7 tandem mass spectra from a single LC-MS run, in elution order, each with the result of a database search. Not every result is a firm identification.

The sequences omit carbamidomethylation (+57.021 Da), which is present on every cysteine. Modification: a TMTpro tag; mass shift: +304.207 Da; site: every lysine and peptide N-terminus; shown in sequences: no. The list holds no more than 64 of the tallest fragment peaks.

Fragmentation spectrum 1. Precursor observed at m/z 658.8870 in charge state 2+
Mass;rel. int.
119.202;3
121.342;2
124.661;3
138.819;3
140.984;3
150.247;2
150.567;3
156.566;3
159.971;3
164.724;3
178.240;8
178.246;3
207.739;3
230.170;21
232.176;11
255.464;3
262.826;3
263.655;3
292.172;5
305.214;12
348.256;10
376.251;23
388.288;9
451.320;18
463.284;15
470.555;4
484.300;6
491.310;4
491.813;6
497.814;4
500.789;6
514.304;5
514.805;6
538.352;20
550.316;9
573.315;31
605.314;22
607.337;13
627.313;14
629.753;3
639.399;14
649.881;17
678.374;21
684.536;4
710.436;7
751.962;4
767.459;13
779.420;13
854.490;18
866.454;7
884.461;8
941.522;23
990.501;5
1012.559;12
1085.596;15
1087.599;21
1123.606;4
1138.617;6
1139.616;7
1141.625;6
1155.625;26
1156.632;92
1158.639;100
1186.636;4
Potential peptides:
- ASSGATSK	confident, 99%
What each peak is:
cleaved tag	305.21
a(1)	348.26
b(1)	376.25
y(1)	451.32
b(2)	463.28
y(2)	538.35
b(3)	550.32
b(4)	607.34
y(3)	639.40
parent-H2O 2+	649.88
b(5)	678.37
y(4)	710.44
y(5)	767.46
b(6)	779.42
y(6)	854.49
b(7)	866.45
y(7)	941.52

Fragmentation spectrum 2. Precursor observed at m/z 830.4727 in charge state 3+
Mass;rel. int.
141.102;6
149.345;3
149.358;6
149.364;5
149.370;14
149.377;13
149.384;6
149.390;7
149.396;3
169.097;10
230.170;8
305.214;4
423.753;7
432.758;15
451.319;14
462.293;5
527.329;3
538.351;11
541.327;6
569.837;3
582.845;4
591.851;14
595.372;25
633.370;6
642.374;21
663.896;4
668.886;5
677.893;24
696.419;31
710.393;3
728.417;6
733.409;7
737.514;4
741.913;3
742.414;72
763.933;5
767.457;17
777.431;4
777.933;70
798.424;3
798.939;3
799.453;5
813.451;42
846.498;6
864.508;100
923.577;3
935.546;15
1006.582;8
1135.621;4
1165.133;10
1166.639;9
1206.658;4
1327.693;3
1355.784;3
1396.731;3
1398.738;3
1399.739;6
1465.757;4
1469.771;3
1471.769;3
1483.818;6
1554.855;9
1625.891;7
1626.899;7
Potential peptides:
- KGEGTTTAEAAPATGSK	confident, 99%
What each peak is:
AP-CO internal	141.10
AP internal	169.10
cleaved tag	305.21
y(6)-H2O 2+	423.75
y(6) 2+	432.76
y(1)	451.32
b(3) 2+	462.29
y(2)	538.35
b(5) 2+	541.33
b(6)-H2O 2+	582.85
b(6) 2+	591.85
y(3)	595.37
b(7)-H2O 2+	633.37
b(7) 2+	642.37
b(8)-H2O 2+	668.89
b(8) 2+	677.89
y(4)	696.42
b(9)-H2O 2+	733.41
b(1)	737.51
b(9) 2+	742.41
y(5)	767.46
b(10) 2+	777.93
b(11) 2+	813.45
y(6)-H2O	846.50
y(6)	864.51
b(3)	923.58
y(7)	935.55
y(8)	1006.58
y(9)	1135.62
y(10)	1206.66
b(9)	1483.82
b(10)	1554.86
b(11)	1625.89
b(11) 13C	1626.90

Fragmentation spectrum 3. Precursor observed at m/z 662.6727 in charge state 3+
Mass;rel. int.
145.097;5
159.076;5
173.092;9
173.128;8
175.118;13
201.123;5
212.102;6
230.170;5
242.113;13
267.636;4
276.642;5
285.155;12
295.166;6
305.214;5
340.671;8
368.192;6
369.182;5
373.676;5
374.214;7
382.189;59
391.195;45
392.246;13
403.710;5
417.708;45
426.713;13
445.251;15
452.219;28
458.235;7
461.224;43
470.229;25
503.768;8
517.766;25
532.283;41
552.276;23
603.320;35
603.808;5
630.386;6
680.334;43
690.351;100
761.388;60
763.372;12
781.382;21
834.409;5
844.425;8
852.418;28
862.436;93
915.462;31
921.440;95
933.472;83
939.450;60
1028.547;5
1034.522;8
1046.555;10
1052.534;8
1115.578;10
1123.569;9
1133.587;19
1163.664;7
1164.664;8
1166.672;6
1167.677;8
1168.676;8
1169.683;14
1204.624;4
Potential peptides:
- SCQTASIATASASAQAR at M+1	confident, 99%
What each peak is:
TA-CO internal	145.10
AS internal	159.08
TA internal	173.09
SI-CO internal	173.13
y(1)	175.12
SI internal	201.12
cleaved tag	305.21
y(3)	374.21
b(1)	392.25
y(4)	445.25
y(10)-H2O 2+	458.24
y(5)	532.28
b(2)	552.28
y(6)	603.32
b(3)	680.33
y(7)	690.35
y(8)	761.39
b(4)-H2O	763.37
b(4)	781.38
b(5)-H2O	834.41
y(9)-H2O	844.43
b(5)	852.42
y(9)	862.44
y(10)-H2O	915.46
b(6)-H2O	921.44
y(10)	933.47
b(6)	939.45
y(11)-H2O	1028.55
b(7)-H2O	1034.52
y(11)	1046.56
b(7)	1052.53
y(12)-H2O	1115.58
b(8)	1123.57
y(12)	1133.59
y(13)	1204.62

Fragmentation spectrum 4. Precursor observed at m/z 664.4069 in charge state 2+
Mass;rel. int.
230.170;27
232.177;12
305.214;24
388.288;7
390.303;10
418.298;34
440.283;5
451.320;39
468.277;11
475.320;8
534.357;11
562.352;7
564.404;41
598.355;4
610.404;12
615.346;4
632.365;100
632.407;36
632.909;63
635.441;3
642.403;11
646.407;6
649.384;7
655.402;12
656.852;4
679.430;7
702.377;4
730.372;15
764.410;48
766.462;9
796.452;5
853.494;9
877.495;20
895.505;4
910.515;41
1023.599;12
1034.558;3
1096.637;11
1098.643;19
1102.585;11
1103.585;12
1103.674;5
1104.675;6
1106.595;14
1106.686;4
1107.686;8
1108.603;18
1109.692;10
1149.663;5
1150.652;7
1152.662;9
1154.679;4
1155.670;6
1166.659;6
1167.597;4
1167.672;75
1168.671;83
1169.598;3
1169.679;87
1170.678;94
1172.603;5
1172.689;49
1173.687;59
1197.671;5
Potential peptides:
- LGSSDLK	confident, 99%
What each peak is:
cleaved tag	305.21
a(1)	390.30
b(1)	418.30
y(1)	451.32
b(2)	475.32
a(3)	534.36
b(3)	562.35
y(2)	564.40
b(4)	649.38
parent-H2O 2+	655.40
y(3)	679.43
b(5)	764.41
y(4)	766.46
y(5)	853.49
b(6)	877.50
y(6)	910.52

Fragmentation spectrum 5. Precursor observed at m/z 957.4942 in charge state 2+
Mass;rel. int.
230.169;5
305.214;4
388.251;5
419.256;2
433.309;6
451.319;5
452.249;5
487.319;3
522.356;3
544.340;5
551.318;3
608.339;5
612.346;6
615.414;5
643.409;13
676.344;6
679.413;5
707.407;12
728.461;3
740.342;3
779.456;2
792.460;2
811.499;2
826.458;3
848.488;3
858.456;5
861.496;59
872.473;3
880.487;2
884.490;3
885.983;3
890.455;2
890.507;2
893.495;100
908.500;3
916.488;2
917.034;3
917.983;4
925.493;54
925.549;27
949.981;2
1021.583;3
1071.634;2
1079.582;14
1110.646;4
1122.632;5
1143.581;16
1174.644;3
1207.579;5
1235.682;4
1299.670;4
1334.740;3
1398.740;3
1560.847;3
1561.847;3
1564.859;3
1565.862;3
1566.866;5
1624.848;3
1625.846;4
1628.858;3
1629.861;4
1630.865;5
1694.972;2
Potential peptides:
- M[Oxidation]VGVPAALDMM[Dioxidation]LTGR	unlikely, 20%
- M[Oxidation]VGVPAALDM[Dioxidation]MLTGR	unlikely, 20%
- anything else	possible, 60%
What each peak is (best match):
cleaved tag	305.21
b(1)	452.25
b(2)-CH4SO	487.32
b(3)-CH4SO	544.34
b(2)	551.32
b(3)	608.34
b(4)-CH4SO	643.41
a(4)	679.41
b(4)	707.41
y(6)	740.34
b(6)-CH4SO	811.50
parent-CH4SO 2+	925.49
b(9)-CH4SO	1110.65
b(9)	1174.64
y(11)	1207.58

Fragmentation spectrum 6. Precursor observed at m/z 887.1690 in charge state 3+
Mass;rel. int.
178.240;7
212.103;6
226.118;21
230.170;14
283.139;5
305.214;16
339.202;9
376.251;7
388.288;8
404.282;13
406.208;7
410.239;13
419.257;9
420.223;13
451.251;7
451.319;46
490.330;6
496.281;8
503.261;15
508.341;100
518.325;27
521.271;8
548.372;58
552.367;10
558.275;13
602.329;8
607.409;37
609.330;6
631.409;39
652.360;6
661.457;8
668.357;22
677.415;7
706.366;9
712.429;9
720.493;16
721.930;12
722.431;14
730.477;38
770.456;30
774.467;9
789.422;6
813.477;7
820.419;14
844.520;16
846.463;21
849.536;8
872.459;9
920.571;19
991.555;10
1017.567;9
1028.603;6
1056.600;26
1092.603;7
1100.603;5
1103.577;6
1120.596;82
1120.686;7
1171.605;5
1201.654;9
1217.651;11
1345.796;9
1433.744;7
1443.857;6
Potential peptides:
- NVIVNM[Oxidation]EPPPQTVAELVGK	confident, 99%
What each peak is:
PQ internal	226.12
cleaved tag	305.21
b(1)	419.26
PPPQ internal	420.22
y(1)	451.32
a(2)	490.33
y(2)	508.34
b(2)	518.33
PPPQT internal	521.27
y(3)	607.41
b(3)	631.41
y(4)	720.49
y(11) 2+	721.93
y(11) 2+ 13C	722.43
b(4)	730.48
y(12) 2+	770.46
b(5)	844.52
y(5)	849.54
y(6)	920.57
b(6)	991.56
b(7)-CH4SO	1056.60
a(7)	1092.60
b(7)-NH3	1103.58
b(7)	1120.60
y(8)	1120.69
b(8)	1217.65
y(10)	1345.80

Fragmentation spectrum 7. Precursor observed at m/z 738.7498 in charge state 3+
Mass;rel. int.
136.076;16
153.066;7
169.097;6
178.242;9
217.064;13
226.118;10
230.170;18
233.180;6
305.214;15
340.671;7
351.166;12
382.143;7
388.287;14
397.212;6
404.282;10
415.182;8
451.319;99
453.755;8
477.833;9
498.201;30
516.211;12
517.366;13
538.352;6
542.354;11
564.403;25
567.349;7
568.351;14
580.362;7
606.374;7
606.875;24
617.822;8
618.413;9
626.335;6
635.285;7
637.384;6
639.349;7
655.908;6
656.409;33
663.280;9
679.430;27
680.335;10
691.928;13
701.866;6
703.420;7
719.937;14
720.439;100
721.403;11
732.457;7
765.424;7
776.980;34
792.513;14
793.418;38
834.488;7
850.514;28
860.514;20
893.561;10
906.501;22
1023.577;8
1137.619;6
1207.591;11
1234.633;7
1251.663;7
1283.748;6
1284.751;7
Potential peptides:
- NM[Oxidation]GGILGEDLTLDLK at M+1	confident, 99%
What each peak is:
cleaved tag	305.21
LGED internal	415.18
y(1)	451.32
y(2)	564.40
y(3)	679.43
b(4)	680.34
a(5)	765.42
y(4)	792.51
b(5)	793.42
y(5)	893.56
b(6)	906.50
b(9)	1207.59

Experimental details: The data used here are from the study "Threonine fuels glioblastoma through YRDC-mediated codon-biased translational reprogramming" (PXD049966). The sample comes from Homo sapiens. The study asks how threonine and the tRNA t6A-modifying enzyme YRDC support elevated translation in glioblastoma stem cells. Proteomes of patient-derived glioblastoma stem cells grown in control or threonine-altered medium were compared using multiplexed TMTpro labelling. Conditions of this sample: strain: GSC456; material: glioblastoma stem cells; health: glioblastoma; fraction: 04. Proteolytic enzyme: trypsin. Mass spectrometer: Orbitrap Fusion Lumos. Fragmentation method: HCD.